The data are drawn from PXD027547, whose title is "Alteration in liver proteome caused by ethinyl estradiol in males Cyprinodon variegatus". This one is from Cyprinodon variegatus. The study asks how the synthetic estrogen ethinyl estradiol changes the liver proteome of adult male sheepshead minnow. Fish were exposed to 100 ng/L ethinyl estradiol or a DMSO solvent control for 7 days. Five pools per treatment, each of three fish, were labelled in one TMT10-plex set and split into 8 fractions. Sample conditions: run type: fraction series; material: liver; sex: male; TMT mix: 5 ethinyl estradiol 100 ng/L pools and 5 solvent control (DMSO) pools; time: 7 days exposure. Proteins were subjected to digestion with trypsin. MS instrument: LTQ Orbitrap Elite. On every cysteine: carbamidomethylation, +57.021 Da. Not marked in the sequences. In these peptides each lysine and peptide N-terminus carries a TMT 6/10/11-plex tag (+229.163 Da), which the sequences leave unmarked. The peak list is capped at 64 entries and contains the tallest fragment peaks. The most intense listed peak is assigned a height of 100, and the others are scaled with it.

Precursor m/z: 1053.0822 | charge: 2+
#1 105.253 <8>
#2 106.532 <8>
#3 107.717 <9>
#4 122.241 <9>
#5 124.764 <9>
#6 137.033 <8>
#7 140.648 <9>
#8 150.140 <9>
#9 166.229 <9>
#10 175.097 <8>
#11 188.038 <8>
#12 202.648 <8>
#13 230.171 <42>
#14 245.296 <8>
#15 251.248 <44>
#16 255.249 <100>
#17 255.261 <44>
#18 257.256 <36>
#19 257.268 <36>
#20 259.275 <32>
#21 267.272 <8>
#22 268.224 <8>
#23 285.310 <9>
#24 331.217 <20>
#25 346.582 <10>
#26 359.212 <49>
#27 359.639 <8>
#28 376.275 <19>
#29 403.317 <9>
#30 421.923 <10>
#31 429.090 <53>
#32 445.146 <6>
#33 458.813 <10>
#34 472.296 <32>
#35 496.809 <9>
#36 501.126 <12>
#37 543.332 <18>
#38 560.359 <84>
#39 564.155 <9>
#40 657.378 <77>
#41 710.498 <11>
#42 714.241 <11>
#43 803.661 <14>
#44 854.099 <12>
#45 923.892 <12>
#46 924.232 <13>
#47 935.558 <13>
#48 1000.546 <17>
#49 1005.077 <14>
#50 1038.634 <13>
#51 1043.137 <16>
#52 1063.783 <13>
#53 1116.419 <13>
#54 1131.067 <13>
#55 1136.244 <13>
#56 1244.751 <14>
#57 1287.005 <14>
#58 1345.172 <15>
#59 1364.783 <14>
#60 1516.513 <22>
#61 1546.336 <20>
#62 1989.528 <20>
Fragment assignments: {"y1": 376.275, "y3": 560.359, "b1": 359.212, "b2": 472.296, "b3": 543.332, "b4": 657.378, "b7": 1000.546, "a1": 331.217, "intact tag": 230.171}
Potential peptides:
  ELANITEMDVSIPSK 99%
Mods: only the fixed ones; Error: +0.3 ppm; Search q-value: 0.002; Source protein: Vigilin (A0A3Q2GMX5); Protein's organism: Cyprinodon variegatus; Precursor neutral mass: 2104.150 Da; Residues the ladder does not order: I5-E7, M8-I12, P13-S14